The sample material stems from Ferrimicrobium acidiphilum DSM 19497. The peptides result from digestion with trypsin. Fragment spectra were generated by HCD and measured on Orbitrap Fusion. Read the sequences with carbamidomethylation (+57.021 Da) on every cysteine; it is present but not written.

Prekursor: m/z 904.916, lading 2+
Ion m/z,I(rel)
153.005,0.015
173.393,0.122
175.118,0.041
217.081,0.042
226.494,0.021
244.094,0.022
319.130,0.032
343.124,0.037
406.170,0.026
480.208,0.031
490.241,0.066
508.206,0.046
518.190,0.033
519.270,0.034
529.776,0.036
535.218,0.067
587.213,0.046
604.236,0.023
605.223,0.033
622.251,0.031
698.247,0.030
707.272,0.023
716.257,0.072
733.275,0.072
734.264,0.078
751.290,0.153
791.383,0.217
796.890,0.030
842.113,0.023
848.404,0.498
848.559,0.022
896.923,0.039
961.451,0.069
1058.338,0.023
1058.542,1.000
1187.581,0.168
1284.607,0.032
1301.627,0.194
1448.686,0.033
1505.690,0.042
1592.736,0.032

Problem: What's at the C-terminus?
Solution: Arginine (R)

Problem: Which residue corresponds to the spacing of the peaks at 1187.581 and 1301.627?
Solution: The distance between the peaks is 114.046, which fits the residue mass of asparagine (N), 114.043.

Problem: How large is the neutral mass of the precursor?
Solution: 1807.817 Da, i.e. (m/z − 1.00728) × 2.

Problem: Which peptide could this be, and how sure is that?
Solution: SQ(+0.98)SGFNEPIGPGFWER
Certainty: almost certain, 98%

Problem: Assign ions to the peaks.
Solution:
y1+	175.118
b2+	217.081
int. NE	244.094
b4-H2O+	343.124
int. SGFN	406.170
a5+	480.208
y3+	490.241
b5+	508.206
y9++	529.776
b6-H2O+	604.236
b6-NH3+	605.223
b6+	622.251
b7-H2O+	733.275
b7-NH3+	734.264
b7+	751.290
y6+	791.383
y14++	796.890
y7+	848.404
y9+	1058.542
y10+	1187.581
y11-NH3+	1284.607
y11+	1301.627
y12+	1448.686
b14+	1505.690
y14+	1592.736

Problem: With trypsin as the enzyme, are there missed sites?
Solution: Zero.

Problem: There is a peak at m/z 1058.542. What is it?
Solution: m/z 1058.542 corresponds to y9+, i.e. the last 9 residues (PIGPGFWER), charge 1+.